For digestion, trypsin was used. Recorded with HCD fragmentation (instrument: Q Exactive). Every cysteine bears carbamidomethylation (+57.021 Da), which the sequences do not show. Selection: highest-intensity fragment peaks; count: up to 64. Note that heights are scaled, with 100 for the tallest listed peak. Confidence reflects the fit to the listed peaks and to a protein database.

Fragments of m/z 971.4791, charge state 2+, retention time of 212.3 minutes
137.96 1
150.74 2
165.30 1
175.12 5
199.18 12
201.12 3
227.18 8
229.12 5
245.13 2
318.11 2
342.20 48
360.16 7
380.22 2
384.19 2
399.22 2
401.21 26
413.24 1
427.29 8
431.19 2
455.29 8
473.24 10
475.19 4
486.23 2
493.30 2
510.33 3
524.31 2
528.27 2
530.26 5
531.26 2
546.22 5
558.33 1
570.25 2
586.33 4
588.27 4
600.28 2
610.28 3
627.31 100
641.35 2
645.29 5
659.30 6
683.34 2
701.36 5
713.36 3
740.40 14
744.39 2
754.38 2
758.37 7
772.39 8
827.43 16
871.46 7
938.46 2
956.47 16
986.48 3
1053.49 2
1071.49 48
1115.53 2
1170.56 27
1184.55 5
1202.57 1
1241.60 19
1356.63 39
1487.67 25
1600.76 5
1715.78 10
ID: ILDLMDAVDEAIP[Oxidation]EPER (prob. 99%)
Modified residues: oxidation on P13; Molecular formula: C83H136N20O31S; Cleavages seen: 12 of 16; Residues the ladder does not order: A11-P13, P15-E16
What each peak is:
175.12 → y1
401.21 → y3
530.26 → y4
827.43 → y7
956.47 → y8
1071.49 → y9
1170.56 → y10
1241.60 → y11
1356.63 → y12
1487.67 → y13
1600.76 → y14
1715.78 → y15
227.18 → b2
342.20 → b3
455.29 → b4
586.33 → b5
701.36 → b6
772.39 → b7
871.46 → b8
986.48 → b9
1115.53 → b10
384.19 → y3-NH3
938.46 → y8-H2O
1053.49 → y9-H2O
683.34 → b6-H2O
754.38 → b7-H2O
199.18 → a2
427.29 → a4
558.33 → a5
744.39 → a7
201.12 → int. LD-CO
229.12 → int. LD
245.13 → int. LM
318.11 → int. MDA
360.16 → int. DLM
431.19 → int. LMDA
473.24 → int. LDLM
475.19 → int. DLMD